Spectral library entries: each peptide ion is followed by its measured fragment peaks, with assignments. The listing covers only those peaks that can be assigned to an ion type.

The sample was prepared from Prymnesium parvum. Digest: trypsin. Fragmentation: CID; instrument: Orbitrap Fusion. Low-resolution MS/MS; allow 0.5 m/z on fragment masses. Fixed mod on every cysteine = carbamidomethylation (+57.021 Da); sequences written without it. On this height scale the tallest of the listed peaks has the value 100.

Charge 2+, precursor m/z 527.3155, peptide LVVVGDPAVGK
185.2 <21> <a2>
187.1 <3> <y2-NH3>
204.2 <5> <y2>
213.2 <43> <b2>
312.3 <36> <b3>
383.3 <14> <a4>
411.3 <35> <b4>
421.3 <21> <y9^2>
468.4 <8> <b5>
471.3 <7> <y5>
518.3 <25> <precursor-H2O^2>
586.3 <10> <y6>
643.3 <69> <y7>
644.2 <2> <y7 isotope>
742.5 <48> <y8>
841.5 <100> <y9>
842.3 <3> <y9 isotope>
850.5 <10> <b9>
940.6 <2> <y10>
Reliability: firm, 99%

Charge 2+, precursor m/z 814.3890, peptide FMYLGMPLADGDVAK
251.2 <5> <a2>
424.2 <4> <b3-H2O>
442.2 <18> <b3>
489.3 <4> <y5>
527.3 <4> <a4>
537.3 <43> <y11^2 or b4-H2O>
555.3 <11> <b4>
584.3 <4> <a5>
604.3 <7> <y6>
612.3 <7> <b5>
675.3 <20> <y7>
715.4 <10> <a6>
743.3 <54> <b6>
805.4 <30> <precursor-H2O^2>
885.5 <100> <y9>
1016.5 <15> <y10>
1073.5 <60> <y11>
1139.4 <3> <b10>
1186.6 <14> <y12>
1349.8 <7> <y13>
Reliability: firm, 99%

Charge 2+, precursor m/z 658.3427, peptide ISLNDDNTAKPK
201.1 <9> <b2>
226.1 <23> <y2-H2O>
244.2 <84> <y2>
296.2 <14> <b3-H2O>
354.2 <9> <y3-H2O>
372.2 <22> <y3>
373.2 <7> <y3 isotope>
428.3 <13> <b4>
443.3 <13> <y4>
501.8 <30> <y9^2>
543.3 <40> <b5>
544.3 <17> <y5>
558.3 <59> <y10^2>
601.9 <61> <y11^2>
630.4 <6> <a6>
649.8 <100> <precursor-H2O^2>
773.5 <46> <y7>
774.4 <13> <y7 isotope>
873.4 <7> <b8>
888.5 <32> <y8>
889.5 <13> <y8 isotope>
926.5 <10> <b9-H2O>
927.4 <24> <b9-NH3>
944.5 <13> <b9>
1002.6 <44> <y9>
1003.5 <23> <y9 isotope>
1055.5 <12> <b10-NH3>
1072.5 <66> <b10>
1073.6 <22> <b10 isotope>
1098.5 <7> <y10-NH3>
1099.6 <6> <y10-NH3 isotope>
1115.5 <17> <y10>
1116.7 <8> <y10 isotope>
Reliability: firm, 99%

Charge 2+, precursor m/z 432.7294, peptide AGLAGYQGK
147.1 <3> <y1>
187.2 <3> <y2-NH3>
204.2 <8> <y2>
214.1 <2> <a3>
242.2 <44> <b3>
285.3 <28> <a4>
313.2 <49> <b4>
332.3 <5> <y3>
342.2 <6> <a5>
368.7 <31> <y7^2>
370.2 <9> <b5>
423.7 <32> <precursor-H2O^2>
495.3 <15> <y4>
533.3 <6> <b6>
552.3 <100> <y5>
623.3 <78> <y6>
661.4 <6> <b7>
736.4 <8> <y7>
793.3 <3> <y8>
Reliability: firm, 99%

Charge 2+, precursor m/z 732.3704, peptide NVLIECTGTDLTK
214.1 <21> <b2>
248.1 <15> <y2>
299.2 <8> <a3>
310.2 <8> <b3-NH3>
327.2 <100> <b3>
361.3 <7> <y3>
440.3 <50> <b4>
476.3 <20> <y4>
569.4 <31> <b5>
577.3 <9> <y5>
616.3 <7> <y6-H2O>
617.3 <9> <y6-NH3>
626.2 <58> <y11^2>
634.3 <42> <y6>
635.3 <18> <y6 isotope>
712.4 <14> <b6-NH3>
723.8 <52> <precursor-H2O^2>
724.3 <93> <precursor-NH3^2>
813.4 <7> <b7-NH3>
878.4 <8> <y8-NH3>
895.4 <36> <y8>
1006.5 <7> <y9-H2O>
1007.4 <9> <y9-NH3>
1024.5 <63> <y9>
1137.5 <32> <y10>
1250.7 <13> <y11>
Reliability: firm, 99%